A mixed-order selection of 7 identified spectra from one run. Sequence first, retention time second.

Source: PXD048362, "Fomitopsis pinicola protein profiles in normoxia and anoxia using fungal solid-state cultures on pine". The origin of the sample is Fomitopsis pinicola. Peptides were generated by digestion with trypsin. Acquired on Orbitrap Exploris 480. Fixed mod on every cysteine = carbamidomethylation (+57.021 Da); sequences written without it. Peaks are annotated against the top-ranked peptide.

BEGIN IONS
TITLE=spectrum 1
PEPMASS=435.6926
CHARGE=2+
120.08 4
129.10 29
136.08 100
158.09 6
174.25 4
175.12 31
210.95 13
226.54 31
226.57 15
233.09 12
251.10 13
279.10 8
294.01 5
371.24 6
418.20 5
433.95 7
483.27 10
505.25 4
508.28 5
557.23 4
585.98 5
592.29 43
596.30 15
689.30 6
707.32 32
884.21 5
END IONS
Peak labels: y1 +R = 175.12; y4 +GCI = 505.25; y5 +S = 592.29; y6 +D = 707.32; b2 +YD = 279.10; y1-NH3 = 158.09; y6-H2O = 689.30; a2 = 251.10; imm Y = 136.08
Likeliest peptide: YDSGCIR (confidence 0.98)
tR = 15.5 min

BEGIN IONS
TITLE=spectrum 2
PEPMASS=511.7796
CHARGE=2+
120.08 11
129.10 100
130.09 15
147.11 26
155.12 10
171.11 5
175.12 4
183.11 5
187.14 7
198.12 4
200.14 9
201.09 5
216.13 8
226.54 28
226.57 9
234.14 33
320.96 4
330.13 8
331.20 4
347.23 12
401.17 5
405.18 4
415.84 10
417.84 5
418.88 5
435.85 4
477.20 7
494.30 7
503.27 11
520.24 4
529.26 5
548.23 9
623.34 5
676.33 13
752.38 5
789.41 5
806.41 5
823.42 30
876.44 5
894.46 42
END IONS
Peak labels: y1 +K = 147.11; y2 +S = 234.14; y3 +L = 347.23; y4 +F = 494.30; y5 +E = 623.34; y6 +E = 752.38; y7 +A = 823.42; y8 +A = 894.46; b2 +KA = 200.14; b5 +AEE = 529.26; b6 +F = 676.33; b7 +L = 789.41; b8 +S = 876.44; y1-H2O = 129.10; y1-NH3 = 130.09; y2-H2O = 216.13; b2-NH3 = 183.11; precursor-NH3(2+) = 503.27; AE internal = 201.09; AEE internal = 330.13; AAEE internal = 401.17; AEEF internal = 477.20; imm F = 120.08
Likeliest peptide: KAAEEFLSK (confidence 0.99)
tR = 19.7 min

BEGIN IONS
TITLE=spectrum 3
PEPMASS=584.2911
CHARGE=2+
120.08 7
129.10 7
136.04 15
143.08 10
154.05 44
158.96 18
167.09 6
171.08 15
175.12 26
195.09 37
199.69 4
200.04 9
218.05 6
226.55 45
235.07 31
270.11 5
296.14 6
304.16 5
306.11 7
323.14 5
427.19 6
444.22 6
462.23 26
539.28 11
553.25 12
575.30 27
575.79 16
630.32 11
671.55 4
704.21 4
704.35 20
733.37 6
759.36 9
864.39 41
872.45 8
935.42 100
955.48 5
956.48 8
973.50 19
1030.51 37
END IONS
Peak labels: y1 +R = 175.12; y4 +GPD = 444.22; y6 +SV = 630.32; y7 +E = 759.36; y8 +L = 872.45; y9 +T = 973.50; y10 +G = 1030.51; b2 +HG = 195.09; b3 +T = 296.14; y4-NH3 = 427.19; y9-H2O = 955.48; y9-NH3 = 956.48; a2 = 167.09; precursor-NH3(2+) = 575.79
Likeliest peptide: HGTLESVGPDR (confidence 0.99)
Looks chimeric with: SM(ox)ACELGTER (2+), giving b2 = 235.07; y2 = 304.16; b3 = 306.11; y4 = 462.23; y6 = 704.35; y7 = 864.39; y8 = 935.42
tR = 17.1 min

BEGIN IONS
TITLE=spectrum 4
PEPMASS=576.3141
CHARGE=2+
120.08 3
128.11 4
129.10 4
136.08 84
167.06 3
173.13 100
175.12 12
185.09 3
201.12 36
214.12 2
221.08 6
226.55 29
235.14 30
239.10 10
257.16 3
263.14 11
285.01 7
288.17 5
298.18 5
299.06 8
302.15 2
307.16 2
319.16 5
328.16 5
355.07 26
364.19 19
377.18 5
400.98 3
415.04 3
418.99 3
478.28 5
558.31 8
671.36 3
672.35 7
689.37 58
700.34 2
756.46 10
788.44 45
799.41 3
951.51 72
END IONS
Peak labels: y1 +R = 175.12; y4 +GFV = 478.28; y5(2+) +P = 288.17; y6 +N = 689.37; y7 +V = 788.44; y8 +Y = 951.51; b2 +SI = 201.12; b3 +Y = 364.19; y2-NH3 = 257.16; y5-NH3 = 558.31; y6-NH3 = 672.35; a2 = 173.13; VN internal = 214.12; YV-CO internal = 235.14; YV internal = 263.14; PGF internal = 302.15; YVN internal = 377.18; imm F = 120.08; imm Y = 136.08
Likeliest peptide: SIYVNPGFVR (confidence 0.99)
tR = 54.4 min

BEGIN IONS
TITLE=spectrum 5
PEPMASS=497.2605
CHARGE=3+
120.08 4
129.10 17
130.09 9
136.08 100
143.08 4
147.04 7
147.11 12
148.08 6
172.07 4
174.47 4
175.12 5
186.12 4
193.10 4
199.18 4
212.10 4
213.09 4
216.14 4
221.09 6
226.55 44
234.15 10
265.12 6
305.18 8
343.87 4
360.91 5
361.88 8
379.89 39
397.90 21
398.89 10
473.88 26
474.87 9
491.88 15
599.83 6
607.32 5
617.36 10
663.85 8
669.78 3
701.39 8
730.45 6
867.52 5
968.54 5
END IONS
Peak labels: y1 +K = 147.11; y2 +S = 234.15; y3 +A = 305.18; y6 +AQI = 617.36; y7 +L = 730.45; y9 +TH = 968.54; y11(2+) +TE = 599.83; y13(2+) +GA = 663.85; b2 +YG = 221.09; y1-H2O = 129.10; y1-NH3 = 130.09; y2-H2O = 216.14; a2 = 193.10; imm Y = 136.08
Likeliest peptide: YGATETHLAQIASK (confidence 0.99)
tR = 28.8 min

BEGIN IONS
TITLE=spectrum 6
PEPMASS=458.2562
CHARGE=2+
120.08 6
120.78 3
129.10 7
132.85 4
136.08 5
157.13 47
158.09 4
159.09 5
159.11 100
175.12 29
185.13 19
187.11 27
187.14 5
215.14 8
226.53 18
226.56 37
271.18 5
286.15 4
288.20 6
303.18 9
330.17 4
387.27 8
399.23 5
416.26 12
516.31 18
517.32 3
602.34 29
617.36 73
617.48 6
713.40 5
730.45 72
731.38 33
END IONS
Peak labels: y1 +R = 175.12; y2 +Q = 303.18; y3 +L = 416.26; y4 +W = 602.34; b2 +AL = 185.13; y1-NH3 = 158.09; y2-NH3 = 286.15; a2 = 157.13; imm W = 159.09
Likeliest peptide: ALEWLQR (confidence 0.99)
tR = 54.7 min

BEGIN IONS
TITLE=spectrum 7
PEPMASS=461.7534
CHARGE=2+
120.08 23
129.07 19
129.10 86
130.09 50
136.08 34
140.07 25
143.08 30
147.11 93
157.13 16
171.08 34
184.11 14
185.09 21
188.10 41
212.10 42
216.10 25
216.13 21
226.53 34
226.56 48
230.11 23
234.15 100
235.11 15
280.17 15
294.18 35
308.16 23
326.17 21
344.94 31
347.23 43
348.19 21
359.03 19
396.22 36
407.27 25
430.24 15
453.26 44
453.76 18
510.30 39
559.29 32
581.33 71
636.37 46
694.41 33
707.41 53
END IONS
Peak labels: y1 +K = 147.11; y2 +F = 294.18; y3 +L = 407.27; y5 +TQ = 636.37; y6 +A = 707.41; b2 +NT = 216.10; y1-H2O = 129.10; y1-NH3 = 130.09; y7-NH3(2+) = 396.22; a2 = 188.10; imm F = 120.08
Likeliest peptide: NTATQLFK (confidence 0.99)
tR = 31.0 min